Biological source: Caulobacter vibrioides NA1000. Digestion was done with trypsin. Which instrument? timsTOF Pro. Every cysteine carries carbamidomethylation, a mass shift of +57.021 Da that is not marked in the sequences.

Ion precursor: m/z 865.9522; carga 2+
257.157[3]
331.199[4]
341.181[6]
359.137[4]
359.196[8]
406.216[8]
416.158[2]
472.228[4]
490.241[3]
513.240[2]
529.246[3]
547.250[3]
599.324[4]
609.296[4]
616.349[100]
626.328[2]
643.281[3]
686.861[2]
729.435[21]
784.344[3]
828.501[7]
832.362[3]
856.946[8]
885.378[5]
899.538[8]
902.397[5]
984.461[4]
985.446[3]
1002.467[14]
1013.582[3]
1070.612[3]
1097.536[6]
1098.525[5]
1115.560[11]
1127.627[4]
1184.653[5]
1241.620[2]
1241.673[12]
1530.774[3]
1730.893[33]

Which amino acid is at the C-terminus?
Lysine (K).

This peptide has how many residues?
18 amino acid residues.

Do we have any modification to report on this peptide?
Modifications to report: none.

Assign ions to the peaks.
{"406.216": "y3 +MQK", "616.349": "y5 +PI", "729.435": "y6 +I", "828.501": "y7 +V", "899.538": "y8 +A", "1013.582": "y9 +N", "1070.612": "y10 +G", "1127.627": "y11 +G", "1184.653": "y12 +G", "1241.673": "y13 +G", "686.861": "y14(2+) +M", "1530.774": "y16 +GT", "359.196": "b4", "490.241": "b5 +M", "547.250": "b6 +G", "832.362": "b10", "1002.467": "b12 +AV", "1115.560": "b13 +I", "599.324": "y5-17", "341.181": "b4-18", "472.228": "b5-18", "529.246": "b6-18", "643.281": "b8-18", "885.378": "b11-18", "984.461": "b12-18", "985.446": "b12-17", "1097.536": "b13-18", "1098.525": "b13-17", "331.199": "a4", "856.946": "precursor-18(2+)", "1730.893": "precursor"}

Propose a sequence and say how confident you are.
LSGTMGGGGNAVIPIMQK [near certain, 99%]

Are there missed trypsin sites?
None present.